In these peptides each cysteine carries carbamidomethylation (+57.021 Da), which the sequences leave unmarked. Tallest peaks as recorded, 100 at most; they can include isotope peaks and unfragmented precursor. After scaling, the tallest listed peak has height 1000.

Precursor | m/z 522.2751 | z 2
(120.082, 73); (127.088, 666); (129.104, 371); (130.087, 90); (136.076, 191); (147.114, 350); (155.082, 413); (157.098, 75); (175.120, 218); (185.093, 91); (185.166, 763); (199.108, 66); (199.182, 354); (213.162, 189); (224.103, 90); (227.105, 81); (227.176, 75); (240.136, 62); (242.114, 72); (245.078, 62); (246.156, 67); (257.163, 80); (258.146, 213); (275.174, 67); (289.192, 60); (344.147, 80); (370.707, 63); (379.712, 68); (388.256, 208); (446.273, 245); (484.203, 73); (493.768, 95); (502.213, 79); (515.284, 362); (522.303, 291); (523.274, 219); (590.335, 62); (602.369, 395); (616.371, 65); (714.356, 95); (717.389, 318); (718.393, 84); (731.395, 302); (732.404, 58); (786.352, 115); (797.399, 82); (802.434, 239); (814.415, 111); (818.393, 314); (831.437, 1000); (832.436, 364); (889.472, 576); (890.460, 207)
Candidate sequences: {"GPSADEVLQK": "99%"}
Modified residues: none
Molecular formula: C44H74N12O17
Mass error: +5.9 ppm
Matched intensity: 38%
Bonds covered: 8 of 9
Precursor neutral mass: 1042.536 Da
Order not fixed by the main ion series: E6-V7
Marked peaks:
| m/z | ion |
|---|---|
| 147.11 | y1 +K |
| 275.17 | y2 +Q |
| 388.26 | y3 +L |
| 616.37 | y5 +EV |
| 731.40 | y6 +D |
| 802.43 | y7 +A |
| 889.47 | y8 +S |
| 493.77 | y9^2 +P |
| 155.08 | b2 +GP |
| 242.11 | b3 +S |
| 129.10 | y1-18 |
| 130.09 | y1-17 |
| 257.16 | y2-18 |
| 258.15 | y2-17 |
| 714.36 | y6-17 |
| 224.10 | b3-18 |
| 127.09 | a2 |
| 344.15 | int(DEV) |
| 732.40 | y6 iso1 |

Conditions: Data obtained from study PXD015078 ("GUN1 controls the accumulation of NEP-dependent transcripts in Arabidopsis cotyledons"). In terms of species, the sample is from Arabidopsis thaliana. Experimental condition: strain: Col-0; genotype: wild type; material: seedlings (cotyledons); treatment: lincomycin; time: 6 days after sowing; extract: soluble protein fraction. enzyme=trypsin. The peptides were measured on Q Exactive.